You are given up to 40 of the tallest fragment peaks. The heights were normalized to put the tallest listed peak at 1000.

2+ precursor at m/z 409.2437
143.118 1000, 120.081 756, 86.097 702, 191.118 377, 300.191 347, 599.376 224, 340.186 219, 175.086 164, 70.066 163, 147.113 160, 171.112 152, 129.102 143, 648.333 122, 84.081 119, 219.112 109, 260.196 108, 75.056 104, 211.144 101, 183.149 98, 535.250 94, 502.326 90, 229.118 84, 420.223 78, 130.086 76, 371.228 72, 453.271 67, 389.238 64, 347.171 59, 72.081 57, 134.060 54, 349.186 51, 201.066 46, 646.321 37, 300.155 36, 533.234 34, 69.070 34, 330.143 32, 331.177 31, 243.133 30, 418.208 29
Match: FAPLELK, 99%
Chemical formula: C40H64N8O10
Precursor mass error: -2.1 ppm
Matched intensity: 64%
Bonds covered: 5 of 6
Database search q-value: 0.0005
Source protein: Peptidase, M16 family (PBR_1208, D8DZ96)
Organism: Segatella baroniae
Neutral mass: 816.473 Da
Peak labels:
  70.066 imm P
  84.081 imm K-NH3
  86.097 imm L/I
  120.081 imm F
  129.102 y1-H2O
  130.086 y1-NH3
  147.113 y1
  183.149 int. PL-CO
  191.118 a2
  211.144 int. PL
  219.112 b2
  243.133 int. LE
  260.196 y2
  300.191 y5(2+)
  340.186 int. PLE
  371.228 y3-H2O
  389.238 y3
  453.271 int. PLEL
  502.326 y4
  599.376 y5

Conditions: This sample is of Segatella baroniae B14 origin. Recorded for this sample: strain: B14; material: cells; medium: M2-B. Proteins were subjected to digestion with trypsin. Instrument and fragmentation method: Q Exactive HF, HCD.